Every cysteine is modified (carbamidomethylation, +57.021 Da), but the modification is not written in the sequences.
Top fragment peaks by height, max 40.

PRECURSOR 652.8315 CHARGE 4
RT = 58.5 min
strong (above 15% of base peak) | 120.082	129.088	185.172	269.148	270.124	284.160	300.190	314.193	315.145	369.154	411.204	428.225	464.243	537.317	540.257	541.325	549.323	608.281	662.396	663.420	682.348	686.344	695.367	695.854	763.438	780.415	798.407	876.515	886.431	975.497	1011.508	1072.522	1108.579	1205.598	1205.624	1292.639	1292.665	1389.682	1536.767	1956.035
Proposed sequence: QWLLSSTQQFPSPPSHWLFGHK
Match probability: 0.90
Alternative assignments: n/a
Theoretical neutral mass: 2607.3023 Da; Mass error: -2.1 ppm; Bond coverage: 8 of 21; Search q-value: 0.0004; Observed mass: 2607.297 Da; Stretches of unproven order: Q1-W2, L4-Q9, S15-K22
Fragment assignments: 1011.508 (y8); 1108.579 (y9); 1205.624 (y10); 1292.665 (y11); 1389.682 (y12); 695.367 (y12^2); 1536.767 (y13); 315.145 (b2); 428.225 (b3); 1072.522 (b9); 686.344 (y12-H2O^2); 411.204 (b3-NH3); 798.407 (b7-H2O); 120.082 (Imm-F)

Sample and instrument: Cleaved with trypsin.